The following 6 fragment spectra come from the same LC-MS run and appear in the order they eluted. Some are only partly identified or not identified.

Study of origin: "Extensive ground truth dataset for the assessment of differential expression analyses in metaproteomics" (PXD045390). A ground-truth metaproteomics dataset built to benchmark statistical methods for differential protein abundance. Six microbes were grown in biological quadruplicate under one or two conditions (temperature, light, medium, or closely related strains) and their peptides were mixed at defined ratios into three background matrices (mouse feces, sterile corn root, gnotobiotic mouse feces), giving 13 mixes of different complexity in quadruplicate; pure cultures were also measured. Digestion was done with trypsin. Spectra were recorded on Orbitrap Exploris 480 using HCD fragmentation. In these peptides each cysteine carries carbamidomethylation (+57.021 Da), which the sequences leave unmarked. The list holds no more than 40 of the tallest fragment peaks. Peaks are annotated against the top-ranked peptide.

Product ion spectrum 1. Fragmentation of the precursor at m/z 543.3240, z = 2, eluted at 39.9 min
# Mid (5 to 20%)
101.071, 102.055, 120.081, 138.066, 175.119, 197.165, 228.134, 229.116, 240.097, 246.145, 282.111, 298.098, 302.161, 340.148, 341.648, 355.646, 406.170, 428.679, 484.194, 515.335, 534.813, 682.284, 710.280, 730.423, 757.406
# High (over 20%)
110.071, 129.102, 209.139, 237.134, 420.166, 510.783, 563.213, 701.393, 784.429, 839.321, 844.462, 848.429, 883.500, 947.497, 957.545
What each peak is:
* 175.119 = y1 +R
* 730.423 = y7
* 844.462 = y8 +N
* 957.545 = y9 +I
* 534.813 = precursor-NH3++
* 101.071 = imm Q
Possible peptides: {"KINGQVLTGR": "fairly confident"}

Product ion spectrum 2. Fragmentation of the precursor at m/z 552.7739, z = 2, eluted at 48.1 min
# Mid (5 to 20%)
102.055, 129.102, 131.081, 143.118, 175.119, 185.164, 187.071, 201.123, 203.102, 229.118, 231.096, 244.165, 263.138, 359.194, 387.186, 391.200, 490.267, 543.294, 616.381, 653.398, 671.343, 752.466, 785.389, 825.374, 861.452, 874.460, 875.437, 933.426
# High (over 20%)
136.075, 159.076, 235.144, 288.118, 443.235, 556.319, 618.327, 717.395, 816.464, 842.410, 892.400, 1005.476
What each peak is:
* 175.119 = y1 +R
* 443.235 = y4 +PNG
* 556.319 = y5 +L
* 671.343 = y6 +D
* 785.389 = y7 +N
* 842.410 = y8 +G
* 1005.476 = y9 +Y
* 263.138 = b2 +VY
* 235.144 = a2
* 201.123 = int DL-CO
* 229.118 = int DL
* 136.075 = imm Y
Possible peptides: {"VYGNDLPNGR": "confident"}
Probably co-isolated: TGEVVQVM(ox)PK [z=2] - b2 159.076, y2 244.165, b3 288.118, b4 387.186, y3 391.200, y4 490.267, y5 618.327, y6 717.395, y7 816.464

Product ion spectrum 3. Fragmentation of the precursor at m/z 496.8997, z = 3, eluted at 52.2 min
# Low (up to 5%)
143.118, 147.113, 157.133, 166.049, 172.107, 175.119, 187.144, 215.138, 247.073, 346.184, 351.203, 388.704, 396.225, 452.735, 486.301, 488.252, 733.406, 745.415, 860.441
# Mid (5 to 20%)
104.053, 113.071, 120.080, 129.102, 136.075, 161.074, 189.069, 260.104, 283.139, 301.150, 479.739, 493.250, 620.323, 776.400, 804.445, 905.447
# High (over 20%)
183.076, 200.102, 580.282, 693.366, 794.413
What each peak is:
* 147.113 = y1 +K
* 346.184 = y7++
* 129.102 = y1-H2O
* 120.080 = imm F
* 136.075 = imm Y
Possible peptides: {"YDFEKDGVTTEGK": "tentative"}
Probably co-isolated: AQTLSFNGR [z=2] - y1 175.119, b2 200.102, b3 301.150, y4 493.250, y5 580.282, y6 693.366, y7 794.413

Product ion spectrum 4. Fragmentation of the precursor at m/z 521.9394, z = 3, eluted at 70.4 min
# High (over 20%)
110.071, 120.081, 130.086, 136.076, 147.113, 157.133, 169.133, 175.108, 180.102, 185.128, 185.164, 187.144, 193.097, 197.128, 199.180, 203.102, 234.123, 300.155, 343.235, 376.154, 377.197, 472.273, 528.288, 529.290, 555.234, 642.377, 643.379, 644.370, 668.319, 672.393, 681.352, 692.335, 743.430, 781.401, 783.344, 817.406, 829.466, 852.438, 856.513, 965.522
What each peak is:
* 377.197 = y3 +AMR
* 781.401 = y6 +QYL
* 852.438 = y7 +A
* 965.522 = y8 +L
* 681.352 = y12++
* 203.102 = b2 +TT
* 472.273 = y4-H2O
* 175.108 = a2
* 110.071 = imm H
* 136.076 = imm Y
Possible peptides: {"TTTSAHLAQYLAMR": "fairly confident"}
Probably co-isolated: LM(ox)DIGCYR [z=2] - b3 376.154, y4 555.234, y5 668.319, y6 783.344

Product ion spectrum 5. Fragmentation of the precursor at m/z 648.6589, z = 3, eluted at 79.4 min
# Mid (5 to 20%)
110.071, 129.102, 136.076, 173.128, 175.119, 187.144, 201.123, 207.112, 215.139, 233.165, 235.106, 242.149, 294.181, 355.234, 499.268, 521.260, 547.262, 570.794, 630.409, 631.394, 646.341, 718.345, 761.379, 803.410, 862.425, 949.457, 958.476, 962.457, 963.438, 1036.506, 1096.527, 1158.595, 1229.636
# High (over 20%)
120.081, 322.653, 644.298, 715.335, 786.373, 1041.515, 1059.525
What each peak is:
* 175.119 = y1 +R
* 644.298 = y6
* 322.653 = y6++
* 715.335 = y7 +A
* 786.373 = y8 +A
* 215.139 = b2 +TL
* 499.268 = b4 +FH
* 958.476 = b9
* 1059.525 = b10 +T
* 1158.595 = b11 +V
* 1229.636 = b12 +A
* 1041.515 = b10-H2O
* 521.260 = b10-H2O++
* 570.794 = b11-H2O++
* 187.144 = a2
* 242.149 = int VAA
* 110.071 = imm H
* 120.081 = imm F
Possible peptides: {"TLFHPFASGTVAAPGEGER": "fairly confident"}
Probably co-isolated: LSFSTDVGESVR [z=2] - b2 201.123, y7 761.379, y8 862.425, y9 949.457, y10 1096.527

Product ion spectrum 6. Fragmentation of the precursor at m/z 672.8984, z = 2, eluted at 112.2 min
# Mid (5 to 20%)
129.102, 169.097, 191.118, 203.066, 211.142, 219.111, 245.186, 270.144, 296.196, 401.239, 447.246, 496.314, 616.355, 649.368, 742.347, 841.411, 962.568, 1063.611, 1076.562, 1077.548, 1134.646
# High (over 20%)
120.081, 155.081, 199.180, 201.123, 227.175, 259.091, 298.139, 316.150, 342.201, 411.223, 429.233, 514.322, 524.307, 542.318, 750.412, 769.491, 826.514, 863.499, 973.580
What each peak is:
* 649.368 = y7
* 750.412 = y8 +T
* 863.499 = y9 +I
* 962.568 = y10 +V
* 1063.611 = y11 +T
* 1134.646 = y12 +A
* 616.355 = y13++ +P
* 211.142 = b2 +IP
* 129.102 = y1-H2O
* 120.081 = imm F
Possible peptides: {"IPATVITGFLGAGK": "fairly confident"}